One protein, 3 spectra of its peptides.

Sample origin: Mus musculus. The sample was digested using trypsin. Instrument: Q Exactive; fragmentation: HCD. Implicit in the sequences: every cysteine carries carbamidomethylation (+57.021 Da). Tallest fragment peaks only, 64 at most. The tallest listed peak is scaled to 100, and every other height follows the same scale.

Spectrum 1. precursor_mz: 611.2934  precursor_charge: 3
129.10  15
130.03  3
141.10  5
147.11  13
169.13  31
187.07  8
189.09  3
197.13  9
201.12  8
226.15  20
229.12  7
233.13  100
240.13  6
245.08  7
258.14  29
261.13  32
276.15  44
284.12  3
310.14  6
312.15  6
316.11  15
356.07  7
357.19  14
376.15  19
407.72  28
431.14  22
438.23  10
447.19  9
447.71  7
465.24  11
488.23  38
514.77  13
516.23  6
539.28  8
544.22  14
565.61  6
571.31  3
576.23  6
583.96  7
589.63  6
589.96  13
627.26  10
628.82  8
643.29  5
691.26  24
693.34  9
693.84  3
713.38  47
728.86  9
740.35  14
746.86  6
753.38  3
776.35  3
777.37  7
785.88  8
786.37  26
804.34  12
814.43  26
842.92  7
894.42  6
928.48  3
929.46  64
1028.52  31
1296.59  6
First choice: M[Oxidation]LDAEDIVN[Deamidated]TPKPDEK (confidence 99%)
Ions assigned:
a2	233.13
y8	929.46
y6	713.38
y2	276.15
y4	488.23
b2	261.13
y9	1028.52
y2-H2O	258.14
y7^2	407.72
y7	814.43
y14^2	786.37
b6	691.26
int DAED	431.14
int PK	226.15
b3	376.15
int DAE	316.11
y1-H2O	129.10
b7-CH4SO	740.35
y6^2	357.19
precursor-CH4SO^3	589.96
y9^2	514.77
y1	147.11
b7	804.34
y8^2	465.24
b6-CH4SO	627.26
int PKPD	438.23
b4	447.19
b2-CH4SO	197.13
y13^2	728.86
y12^2	693.34
int LD-CO	201.12
int DA	187.07
y11^2	628.82
int ED	245.08
y15^2	842.92
y14-H2O^2	777.37
int LD	229.12
b3-CH4SO	312.15
b5	576.23
y10^2	571.31
a7	776.35

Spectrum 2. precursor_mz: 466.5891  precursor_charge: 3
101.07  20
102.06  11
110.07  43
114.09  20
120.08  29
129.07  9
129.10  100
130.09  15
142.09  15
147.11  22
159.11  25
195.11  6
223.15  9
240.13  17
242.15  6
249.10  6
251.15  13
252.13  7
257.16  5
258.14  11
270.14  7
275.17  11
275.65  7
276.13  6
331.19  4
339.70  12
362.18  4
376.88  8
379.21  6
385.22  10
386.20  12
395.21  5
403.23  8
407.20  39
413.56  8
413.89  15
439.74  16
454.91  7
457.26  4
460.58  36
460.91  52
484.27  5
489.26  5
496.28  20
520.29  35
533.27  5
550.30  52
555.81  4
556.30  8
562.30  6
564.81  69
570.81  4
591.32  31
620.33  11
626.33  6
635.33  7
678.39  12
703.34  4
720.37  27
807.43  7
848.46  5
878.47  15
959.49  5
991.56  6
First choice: [Formyl]-LQHLAEKFQQK (confidence 85%); or anything else (confidence 15%)
Ions assigned:
y1-H2O	129.10
y9^2	564.81
y4	550.30
precursor-NH3^3	460.91
H immonium	110.07
b3	407.20
precursor-H2O^3	460.58
b4	520.29
b5	591.32
F immonium	120.08
b6	720.37
y1	147.11
a1	114.09
y8^2	496.28
Q immonium	101.07
y7^2	439.74
y1-NH3	130.09
y7	878.47
b1	142.09
int HL	251.15
y5	678.39
y5^2	339.70
y3-NH3	386.20
E immonium	102.06
y2-NH3	258.14
y2	275.17
y10-NH3^2	620.33
y3-H2O	385.22
int HL-CO	223.15
y3	403.23
y9-NH3^2	556.30
y9^3	376.88
b2-H2O	252.13
y4^2	275.65
y6	807.43
b2	270.14
b9^2	562.30
a2	242.15
a3	379.21
int FQ	276.13
y8	991.56
b10^2	626.33
y2-H2O	257.16
y4-NH3	533.27
b7	848.46
y6-H2O^2	395.21
b8-H2O^2	489.26
y9-H2O^2	555.81
b6-NH3	703.34
y5-NH3^2	331.19

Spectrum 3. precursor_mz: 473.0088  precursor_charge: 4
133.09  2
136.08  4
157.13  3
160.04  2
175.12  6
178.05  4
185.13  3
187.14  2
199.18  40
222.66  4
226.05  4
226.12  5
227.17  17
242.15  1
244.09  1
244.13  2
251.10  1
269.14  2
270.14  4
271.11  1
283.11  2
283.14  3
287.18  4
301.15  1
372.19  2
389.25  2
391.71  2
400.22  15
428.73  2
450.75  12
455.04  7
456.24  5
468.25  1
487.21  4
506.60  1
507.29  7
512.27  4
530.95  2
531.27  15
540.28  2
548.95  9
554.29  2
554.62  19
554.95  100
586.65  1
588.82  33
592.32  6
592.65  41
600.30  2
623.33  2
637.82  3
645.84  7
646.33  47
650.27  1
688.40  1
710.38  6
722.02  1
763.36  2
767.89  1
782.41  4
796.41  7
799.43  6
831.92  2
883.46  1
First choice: ILAGDKN[Deamidated]YITPEELRR (confidence 98%)
Ions assigned:
y14^3	554.95
y10^2	646.33
y15^3	592.65
a2	199.18
y9^2	588.82
b2	227.17
y13^3	531.27
y6^2	400.22
y7^2	450.75
y13^2	796.41
y8^2	507.29
y11^2	710.38
y1	175.12
y12^3	512.27
y3^2	222.66
y6-NH3	782.41
Y immonium	136.08
y4^2	287.18
int LA-CO	157.13
y10-NH3^2	637.82
int LA	185.13
int AGDK	372.19
y6-NH3^2	391.71
y14^2	831.92
int DK	244.13
int GDK	301.15
y12^2	767.89
y7-NH3	883.46
int LAG	242.15
int AGD	244.09

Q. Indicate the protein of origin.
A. Alpha-actinin-3 (Actn3, O88990).

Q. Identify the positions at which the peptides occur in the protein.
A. MLDAEDIVNTPKPDEK (234-249), LQHLAEKFQQK (405-415), ILAGDKNYITPEELRR (843-858).

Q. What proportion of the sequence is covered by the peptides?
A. That is 43 of 900 residues, so 5%.